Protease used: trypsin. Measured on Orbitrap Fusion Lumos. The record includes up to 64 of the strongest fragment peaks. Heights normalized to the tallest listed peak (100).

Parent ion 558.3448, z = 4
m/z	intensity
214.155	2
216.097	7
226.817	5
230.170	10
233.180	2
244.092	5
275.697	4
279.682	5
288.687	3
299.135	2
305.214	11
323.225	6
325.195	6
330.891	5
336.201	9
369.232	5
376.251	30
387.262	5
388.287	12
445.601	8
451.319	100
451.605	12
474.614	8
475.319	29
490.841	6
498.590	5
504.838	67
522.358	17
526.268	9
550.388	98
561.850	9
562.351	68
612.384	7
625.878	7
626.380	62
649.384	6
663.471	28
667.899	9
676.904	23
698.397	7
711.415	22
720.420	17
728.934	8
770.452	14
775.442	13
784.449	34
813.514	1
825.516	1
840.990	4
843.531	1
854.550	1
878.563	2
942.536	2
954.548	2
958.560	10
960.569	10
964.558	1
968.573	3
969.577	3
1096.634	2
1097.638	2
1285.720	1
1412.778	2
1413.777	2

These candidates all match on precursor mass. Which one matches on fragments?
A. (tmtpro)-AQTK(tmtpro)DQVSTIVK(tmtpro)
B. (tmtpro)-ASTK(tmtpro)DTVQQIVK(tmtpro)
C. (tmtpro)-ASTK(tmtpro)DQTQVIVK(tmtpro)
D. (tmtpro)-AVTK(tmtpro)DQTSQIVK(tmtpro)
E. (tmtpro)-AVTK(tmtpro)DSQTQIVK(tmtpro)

Answer: D
Tally of matched b and y ions: 8 for A, 8 for B, 7 for C, 14 for D and 11 for E.

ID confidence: 0.99
Fragment assignments:
* 451.319 = y1
* 550.388 = y2
* 275.697 = y2++
* 663.471 = y3
* 878.563 = y5
* 376.251 = b1
* 475.319 = b2
* 504.838 = b4++
* 562.351 = b5++
* 626.380 = b6++
* 676.904 = b7++
* 720.420 = b8++
* 784.449 = b9++
* 840.990 = b10++
* 667.899 = b7-H2O++
* 711.415 = b8-H2O++
* 775.442 = b9-H2O++
* 216.097 = internal SQ
* 244.092 = internal DQ
* 649.384 = internal TK(tmtpro)D
* 305.214 = whole tag